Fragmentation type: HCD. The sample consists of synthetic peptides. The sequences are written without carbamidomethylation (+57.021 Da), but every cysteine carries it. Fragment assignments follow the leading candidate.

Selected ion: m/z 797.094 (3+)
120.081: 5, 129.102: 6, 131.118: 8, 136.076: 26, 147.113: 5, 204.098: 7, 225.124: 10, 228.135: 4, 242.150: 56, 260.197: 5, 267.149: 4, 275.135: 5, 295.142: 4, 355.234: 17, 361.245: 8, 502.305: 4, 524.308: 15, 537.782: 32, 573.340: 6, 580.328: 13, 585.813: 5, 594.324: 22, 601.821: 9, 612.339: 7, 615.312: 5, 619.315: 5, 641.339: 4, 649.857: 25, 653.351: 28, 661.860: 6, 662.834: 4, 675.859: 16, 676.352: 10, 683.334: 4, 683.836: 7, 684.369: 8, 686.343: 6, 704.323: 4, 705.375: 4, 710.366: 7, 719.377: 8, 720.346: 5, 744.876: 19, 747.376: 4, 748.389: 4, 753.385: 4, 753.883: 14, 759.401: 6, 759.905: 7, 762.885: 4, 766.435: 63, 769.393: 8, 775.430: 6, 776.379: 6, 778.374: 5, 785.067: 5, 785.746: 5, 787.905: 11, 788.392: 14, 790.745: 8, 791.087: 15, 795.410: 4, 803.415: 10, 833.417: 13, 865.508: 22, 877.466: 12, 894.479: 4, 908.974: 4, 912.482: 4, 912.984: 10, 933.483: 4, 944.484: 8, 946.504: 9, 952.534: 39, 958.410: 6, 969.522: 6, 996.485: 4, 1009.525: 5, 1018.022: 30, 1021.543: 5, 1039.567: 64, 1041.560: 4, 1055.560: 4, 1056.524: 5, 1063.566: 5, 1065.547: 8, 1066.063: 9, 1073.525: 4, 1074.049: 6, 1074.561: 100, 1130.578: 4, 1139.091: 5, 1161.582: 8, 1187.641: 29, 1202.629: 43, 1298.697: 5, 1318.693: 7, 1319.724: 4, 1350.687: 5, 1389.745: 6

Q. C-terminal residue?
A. K, lysine.

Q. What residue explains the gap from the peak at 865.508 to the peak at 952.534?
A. It works out to 87.026, which fits serine (S) (residue mass 87.032).

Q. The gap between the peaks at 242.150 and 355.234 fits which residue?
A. Difference 113.084, in line with leucine or isoleucine (L/I) (residue mass 113.084).

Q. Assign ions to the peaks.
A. y1 = 147.11, y2 = 260.20, y3 = 361.25, y4 = 524.31, y5 = 653.35, y6 = 766.44, y7 = 865.51, y8 = 952.53, y9 = 1039.57, y10 = 1202.63, y10(2+) = 601.82, y16(2+) = 908.97, y17(2+) = 944.48, y18(2+) = 1018.02, y20(3+) = 759.40, b2 = 242.15, b3 = 355.23, b4 = 502.31, b5 = 573.34, b10 = 1074.56, b10(2+) = 537.78, b11 = 1187.64, b11(2+) = 594.32, b12(2+) = 675.86, b13(2+) = 719.38, b14(2+) = 762.89, b17(2+) = 933.48, b19(2+) = 1065.55, y1-H2O = 129.10, y11-NH3 = 1298.70, b2-NH3 = 225.12, b11-NH3(2+) = 585.81, b13-H2O(2+) = 710.37, b14-H2O(2+) = 753.88, b15-H2O(2+) = 803.42, prec-H2O(3+) = 791.09, imm F = 120.08, imm Y = 136.08

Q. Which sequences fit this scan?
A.
1) LQIFAKGNSDIYSSVLEYTLK [confident]